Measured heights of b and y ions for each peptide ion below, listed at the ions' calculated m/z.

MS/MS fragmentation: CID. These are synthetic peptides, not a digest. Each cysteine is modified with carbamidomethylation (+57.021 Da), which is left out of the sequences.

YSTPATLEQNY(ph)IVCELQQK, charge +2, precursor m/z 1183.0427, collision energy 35
(403.23, 0.02) = y3
(516.31, 0.05) = y4
(520.24, 0.02) = b5
(645.36, 0.06) = y5
(687.81, 0.01) = y10++
(734.37, 0.05) = b7
(805.39, 0.33) = y6
(863.41, 0.03) = b8
(872.90, 0.01) = y13++
(904.46, 0.22) = y7
(923.43, 0.07) = y14++
(958.94, 0.01) = y15++
(991.47, 0.02) = b9
(1007.47, 1.00) = y16++
(1017.54, 0.15) = y8
(1057.99, 0.30) = y17++
(1101.51, 0.23) = y18++
(1105.52, 0.02) = b10
(1260.57, 0.10) = y9
(1348.55, 0.03) = b11
(1374.61, 0.12) = y10
(1461.63, 0.07) = b12
(1502.67, 0.03) = y11
(1560.70, 0.11) = b13
(1631.71, 0.16) = y12
(1720.73, 0.03) = b14
(1744.80, 0.10) = y13
(1845.85, 0.11) = y14
(1849.77, 0.05) = b15
(1916.88, 0.02) = y15
(1962.86, 0.03) = b16

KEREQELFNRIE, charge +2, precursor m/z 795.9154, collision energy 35
(261.14, 0.01) = y2
(400.70, 0.02) = b6++
(414.25, 0.08) = b3
(417.25, 0.03) = y3
(457.24, 0.02) = b7++
(524.77, 0.01) = y8++
(530.77, 0.01) = b8++
(531.29, 0.14) = y4
(543.29, 0.08) = b4
(587.80, 0.04) = b9++
(665.85, 1.00) = b10++
(667.35, 0.91) = y10++
(671.35, 0.10) = b5
(678.36, 0.11) = y5
(722.39, 0.47) = b11++
(731.87, 0.36) = y11++
(791.44, 0.04) = y6
(800.39, 0.08) = b6
(913.47, 0.08) = b7
(920.48, 0.07) = y7
(1048.54, 0.14) = y8
(1060.54, 0.10) = b8
(1174.59, 0.07) = b9
(1177.58, 0.18) = y9
(1333.69, 0.01) = y10

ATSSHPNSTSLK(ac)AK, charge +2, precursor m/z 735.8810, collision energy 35
(218.15, 0.01) = y2
(388.26, 0.04) = y3
(484.22, 0.16) = b5
(494.28, 0.02) = y9++
(501.34, 0.02) = y4
(562.81, 0.08) = y10++
(588.37, 0.03) = y5
(606.32, 0.04) = y11++
(627.31, 0.02) = b12++
(649.84, 0.10) = y12++
(689.42, 0.02) = y6
(695.31, 0.02) = b7
(700.36, 0.03) = y13++
(776.45, 0.03) = y7
(883.39, 0.01) = b9
(890.49, 0.05) = y8
(970.42, 0.04) = b10
(987.55, 1.00) = y9
(1083.51, 0.04) = b11
(1124.61, 0.03) = y10
(1253.61, 0.07) = b12
(1324.65, 0.06) = b13

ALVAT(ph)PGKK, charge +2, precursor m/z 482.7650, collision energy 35
(147.11, 0.03) = y1
(185.13, 0.32) = b2
(275.21, 0.01) = y2
(284.20, 0.21) = b3
(355.23, 0.06) = b4
(390.70, 1.00) = y7++
(429.28, 0.64) = y4
(447.25, 0.15) = y8++
(536.25, 0.03) = b5
(610.30, 0.21) = y5
(681.33, 0.69) = y6
(780.40, 0.61) = y7
(818.42, 0.07) = b8

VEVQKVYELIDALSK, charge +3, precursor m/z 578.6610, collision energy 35
(229.12, 0.11) = b2
(234.14, 0.01) = y2
(323.69, 0.01) = y6++
(328.19, 0.02) = b3
(380.23, 0.03) = y7++
(418.27, 0.03) = y4
(423.74, 0.02) = b7++
(456.25, 0.02) = b4
(488.26, 0.03) = b8++
(526.29, 0.03) = y9++
(533.29, 0.15) = y5
(544.80, 0.13) = b9++
(601.34, 0.04) = b10++
(639.87, 0.04) = y11++
(646.38, 0.19) = y6
(658.86, 0.02) = b11++
(683.41, 0.04) = b6
(694.38, 0.04) = b12++
(703.90, 0.10) = y12++
(750.92, 0.03) = b13++
(753.43, 1.00) = y13++
(759.46, 0.09) = y7
(794.44, 0.02) = b14++
(817.95, 0.13) = y14++
(846.47, 0.02) = b7
(888.50, 0.05) = y8
(975.51, 0.05) = b8
(1051.57, 0.02) = y9
(1088.60, 0.03) = b9

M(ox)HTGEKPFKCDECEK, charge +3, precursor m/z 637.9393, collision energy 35
(193.58, 0.04) = b3++
(222.09, 0.03) = b4++
(276.16, 0.02) = y2
(285.10, 0.31) = b2
(286.61, 0.05) = b5++
(386.15, 0.06) = b3
(420.65, 0.01) = y6++
(436.19, 0.06) = y3
(443.17, 0.02) = b4
(472.72, 0.02) = b8++
(484.69, 0.04) = y7++
(536.77, 0.07) = b9++
(565.23, 0.16) = y4
(572.21, 0.11) = b5
(606.75, 0.27) = y9++
(616.78, 0.68) = b10++
(670.80, 0.36) = y10++
(674.29, 0.12) = b11++
(680.26, 0.05) = y5
(700.31, 0.05) = b6
(735.32, 0.02) = y11++
(738.82, 0.04) = b12++
(763.83, 0.58) = y12++
(797.36, 0.06) = b7
(814.36, 1.00) = y13++
(818.83, 0.02) = b13++
(840.29, 0.18) = y6
(883.35, 0.20) = b14++
(944.43, 0.02) = b8
(968.38, 0.03) = y7
(1115.45, 0.01) = y8
(1212.50, 0.05) = y9

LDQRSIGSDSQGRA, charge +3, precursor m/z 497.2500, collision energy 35
(216.12, 0.04) = y4++
(229.12, 0.22) = b2
(246.16, 0.03) = y2
(259.64, 0.09) = y5++
(300.66, 0.03) = b5++
(303.18, 0.49) = y3
(317.15, 0.05) = y6++
(357.18, 0.31) = b3
(360.67, 0.08) = y7++
(385.71, 0.10) = b7++
(389.18, 0.18) = y8++
(429.23, 0.14) = b8++
(431.24, 0.39) = y4
(445.72, 0.06) = y9++
(486.74, 0.49) = b9++
(489.24, 0.21) = y10++
(513.28, 0.09) = b4
(518.27, 0.64) = y5
(530.26, 0.29) = b10++
(567.29, 0.21) = y11++
(594.29, 0.30) = b11++
(600.31, 0.22) = b5
(622.80, 0.56) = b12++
(631.32, 1.00) = y12++
(633.30, 0.34) = y6
(688.83, 0.73) = y13++
(700.85, 0.13) = b13++
(713.39, 0.42) = b6
(720.33, 0.16) = y7
(770.42, 0.16) = b7
(777.35, 0.64) = y8
(857.45, 0.08) = b8
(972.47, 0.06) = b9

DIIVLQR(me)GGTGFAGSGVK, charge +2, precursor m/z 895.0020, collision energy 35
(303.20, 0.07) = y3
(342.20, 0.22) = b3
(390.23, 0.09) = y4
(412.22, 0.02) = y9++
(440.73, 0.14) = y10++
(441.27, 0.19) = b4
(447.26, 0.15) = y5
(469.24, 0.07) = y11++
(483.79, 0.04) = b9++
(518.29, 0.24) = y6
(534.31, 0.06) = b10++
(554.35, 0.24) = b5
(562.82, 0.06) = b11++
(618.33, 0.26) = y13++
(636.36, 0.17) = b12++
(665.36, 0.23) = y7
(671.88, 0.07) = b13++
(674.87, 0.18) = y14++
(682.41, 0.35) = b6
(700.39, 0.42) = b14++
(722.38, 0.31) = y8
(724.40, 0.23) = y15++
(743.90, 0.11) = b15++
(772.41, 0.09) = b16++
(780.95, 0.43) = y16++
(821.95, 0.24) = b17++
(823.43, 0.21) = y9
(837.49, 1.00) = y17++
(852.53, 0.67) = b7
(880.45, 0.29) = y10
(909.55, 0.06) = b8
(937.47, 0.54) = y11
(966.57, 0.27) = b9
(1067.62, 0.29) = b10
(1107.59, 0.17) = y12
(1124.64, 0.34) = b11
(1235.65, 0.16) = y13
(1271.71, 0.43) = b12
(1342.75, 0.58) = b13
(1348.73, 0.18) = y14
(1399.77, 0.20) = b14
(1447.80, 0.10) = y15
(1486.80, 0.18) = b15
(1543.82, 0.13) = b16
(1560.89, 0.05) = y16
(1642.89, 0.51) = b17

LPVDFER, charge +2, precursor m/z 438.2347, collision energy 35
(175.12, 0.03) = y1
(211.14, 0.07) = b2
(310.21, 0.06) = b3
(333.17, 0.03) = y5++
(381.69, 1.00) = y6++
(425.24, 0.03) = b4
(451.23, 0.05) = y3
(566.26, 0.12) = y4
(665.33, 0.24) = y5
(701.35, 0.01) = b6
(762.38, 0.11) = y6

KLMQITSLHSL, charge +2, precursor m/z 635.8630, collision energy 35
(219.13, 0.03) = y2
(242.19, 0.07) = b2
(278.66, 0.03) = y5++
(356.19, 0.22) = y3
(373.23, 0.08) = b3
(469.28, 0.04) = y4
(501.29, 0.03) = b4
(515.27, 0.01) = y9++
(526.80, 1.00) = b9++
(556.31, 0.19) = y5
(570.32, 0.88) = b10++
(571.82, 0.03) = y10++
(614.37, 0.22) = b5
(657.36, 0.21) = y6
(715.42, 0.10) = b6
(770.44, 0.18) = y7
(802.45, 0.07) = b7
(898.50, 0.16) = y8
(915.53, 0.58) = b8
(1029.54, 0.22) = y9
(1052.59, 0.10) = b9
(1142.62, 0.15) = y10

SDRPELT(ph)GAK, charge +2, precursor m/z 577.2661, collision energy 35
(203.07, 0.02) = b2
(218.15, 0.03) = y2
(275.17, 0.54) = y3
(349.68, 0.01) = b6++
(359.17, 0.49) = b3
(440.18, 0.06) = b7++
(456.19, 0.12) = y4
(476.24, 1.00) = y8++
(504.21, 0.08) = b9++
(533.75, 0.09) = y9++
(569.27, 0.57) = y5
(585.26, 0.25) = b5
(698.31, 0.29) = y6
(795.36, 0.43) = y7
(879.36, 0.08) = b7
(936.38, 0.02) = b8
(1007.42, 0.18) = b9

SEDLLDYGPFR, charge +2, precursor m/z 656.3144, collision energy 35
(217.08, 0.07) = b2
(332.11, 0.28) = b3
(419.24, 0.32) = y3
(445.19, 0.25) = b4
(476.26, 0.79) = y4
(548.28, 0.04) = y9++
(558.28, 0.35) = b5
(612.80, 0.01) = y10++
(639.32, 0.48) = y5
(673.30, 0.17) = b6
(754.35, 1.00) = y6
(836.37, 0.37) = b7
(867.44, 0.62) = y7
(893.39, 0.22) = b8
(980.52, 0.12) = y8
(1095.55, 0.28) = y9
(1137.51, 0.04) = b10